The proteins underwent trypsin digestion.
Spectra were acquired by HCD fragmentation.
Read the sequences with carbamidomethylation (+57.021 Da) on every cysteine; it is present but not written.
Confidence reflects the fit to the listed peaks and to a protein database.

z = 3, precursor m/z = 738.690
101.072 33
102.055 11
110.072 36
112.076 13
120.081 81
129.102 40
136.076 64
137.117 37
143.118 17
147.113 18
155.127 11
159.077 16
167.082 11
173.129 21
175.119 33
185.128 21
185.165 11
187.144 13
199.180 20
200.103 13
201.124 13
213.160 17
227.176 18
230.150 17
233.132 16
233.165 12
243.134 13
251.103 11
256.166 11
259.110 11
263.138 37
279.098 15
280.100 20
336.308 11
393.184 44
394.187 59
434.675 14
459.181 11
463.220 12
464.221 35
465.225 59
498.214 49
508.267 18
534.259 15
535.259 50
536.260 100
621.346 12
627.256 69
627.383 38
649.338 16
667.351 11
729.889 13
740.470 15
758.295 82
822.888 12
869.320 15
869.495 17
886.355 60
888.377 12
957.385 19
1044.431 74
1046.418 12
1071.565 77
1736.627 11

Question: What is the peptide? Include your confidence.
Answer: [+42.0106]-SKIQKLESDVSAQMEYCR
Certainty: 0.90
Close rivals: SKIQK[+42.0106]LESDVSAQMEYCR, probability 0.05
The fragments leave the site open.

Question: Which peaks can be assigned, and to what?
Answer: {"175.119": "y1", "498.214": "y3", "627.256": "y4", "758.295": "y5", "886.355": "y6", "957.385": "y7", "1044.431": "y8", "627.383": "b5", "740.470": "b6", "869.495": "b7", "1071.565": "b9", "869.320": "y6-NH3", "434.675": "y6-H2O^2", "102.055": "a1", "230.150": "a2", "101.072": "immonium Q", "136.076": "immonium Y"}

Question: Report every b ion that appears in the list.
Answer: b5, b6, b7 and b9.

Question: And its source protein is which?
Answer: Fibrinogen beta chain (FGB, P02675), residues 207 to 224.

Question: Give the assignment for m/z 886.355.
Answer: The peak at m/z 886.355 comes from y6, that is, the last 6 residues (QMEYCR), charge 1+.